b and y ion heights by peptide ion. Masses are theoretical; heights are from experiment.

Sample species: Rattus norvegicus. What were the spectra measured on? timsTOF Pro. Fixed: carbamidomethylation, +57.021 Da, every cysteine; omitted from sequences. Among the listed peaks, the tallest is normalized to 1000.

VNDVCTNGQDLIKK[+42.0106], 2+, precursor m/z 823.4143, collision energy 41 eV
214.119 (223) "b2", 317.218 (1000) "y2", 329.146 (613) "b3", 428.214 (384) "b4", 430.302 (273) "y3"
543.386 (199) "y4", 588.245 (214) "b5", 658.413 (443) "y5", 689.292 (191) "b6", 786.472 (311) "y6"
803.335 (194) "b7", 843.493 (261) "y7", 860.357 (109) "b8", 957.536 (235) "y8", 988.415 (164) "b9"
1058.584 (199) "y9", 1103.442 (202) "b10", 1216.526 (167) "b11", 1218.615 (366) "y10", 1317.683 (85) "y11"
1329.610 (147) "b12", 1432.710 (26) "y12", 1546.753 (135) "y13"

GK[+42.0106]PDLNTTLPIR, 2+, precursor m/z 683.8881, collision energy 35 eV
228.134 (1000) "b2", 288.203 (773) "y2", 385.256 (973) "y3", 498.340 (509) "y4", 553.298 (400) "b5"
599.388 (655) "y5", 700.435 (691) "y6", 814.478 (600) "y7", 869.436 (191) "b8", 927.562 (764) "y8"
982.520 (100) "b9", 1042.589 (582) "y9", 1139.642 (691) "y10"

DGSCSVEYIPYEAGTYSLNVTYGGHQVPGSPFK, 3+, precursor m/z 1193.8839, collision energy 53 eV
260.088 (849) "b3", 391.234 (768) "y3", 478.266 (616) "y4", 606.219 (354) "b6", 632.340 (1000) "y6"
731.409 (101) "y7", 735.261 (707) "b7", 898.325 (333) "b8", 1011.409 (646) "b9", 1090.542 (677) "y21^2+"
1273.632 (677) "y12", 1285.122 (535) "y24^2+", 1341.664 (818) "y25^2+", 1374.680 (91) "y13", 1423.195 (444) "y26^2+"
1487.717 (737) "y27^2+"

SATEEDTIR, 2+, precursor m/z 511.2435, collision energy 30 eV
389.251 (650) "y3", 504.278 (850) "y4", 633.320 (1000) "y5", 762.363 (612) "y6", 863.411 (488) "y7"

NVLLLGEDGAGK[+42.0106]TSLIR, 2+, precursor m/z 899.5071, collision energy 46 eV
327.203 (680) "b3", 440.287 (742) "b4", 488.319 (794) "y4", 553.371 (763) "b5", 589.367 (505) "y5"
759.472 (309) "y6", 816.494 (639) "y7", 854.462 (680) "b8", 887.531 (454) "y8", 944.552 (1000) "y9"
982.520 (577) "b10", 1059.579 (217) "y10", 1188.622 (454) "y11", 1209.647 (619) "b12", 1245.643 (732) "y12"
1358.727 (278) "y13", 1471.812 (227) "y14"

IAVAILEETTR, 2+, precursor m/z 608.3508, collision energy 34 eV
284.197 (333) "b3", 355.234 (238) "b4", 377.214 (305) "y3", 468.318 (319) "b5", 506.257 (300) "y4"
581.402 (52) "b6", 635.299 (771) "y5", 748.384 (1000) "y6", 1031.573 (262) "y9", 1102.610 (810) "y10"

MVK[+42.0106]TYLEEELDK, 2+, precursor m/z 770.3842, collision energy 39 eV
231.116 (454) "b2", 262.140 (655) "y2", 375.224 (664) "y3", 401.222 (647) "b3", 502.269 (613) "b4"
504.266 (286) "y4", 633.309 (597) "y5", 665.333 (588) "b5", 762.352 (1000) "y6", 778.417 (504) "b6"
875.436 (714) "y7", 907.459 (336) "b7", 1036.502 (454) "b8", 1038.499 (605) "y8", 1139.547 (639) "y9"
1309.652 (428) "y10", 1393.656 (92) "b11", 1408.721 (76) "y11"

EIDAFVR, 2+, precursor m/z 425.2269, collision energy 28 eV
274.187 (201) "y2", 421.256 (565) "y3", 492.293 (292) "y4", 607.320 (1000) "y5", 720.404 (185) "y6"

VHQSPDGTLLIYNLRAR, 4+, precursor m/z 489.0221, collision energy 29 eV
237.135 (281) "b2", 365.193 (405) "b3", 396.727 (209) "y6^2+", 452.225 (516) "b4", 453.269 (1000) "y7^2+"
509.811 (549) "y8^2+", 549.278 (386) "b5", 566.353 (588) "y9^2+", 616.877 (915) "y10^2+", 645.388 (471) "y11^2+"
702.902 (497) "y12^2+", 721.326 (399) "b7", 751.428 (582) "y13^2+", 776.412 (170) "b14^2+", 792.448 (438) "y6"
794.944 (601) "y14^2+", 822.374 (745) "b8", 935.458 (405) "b9"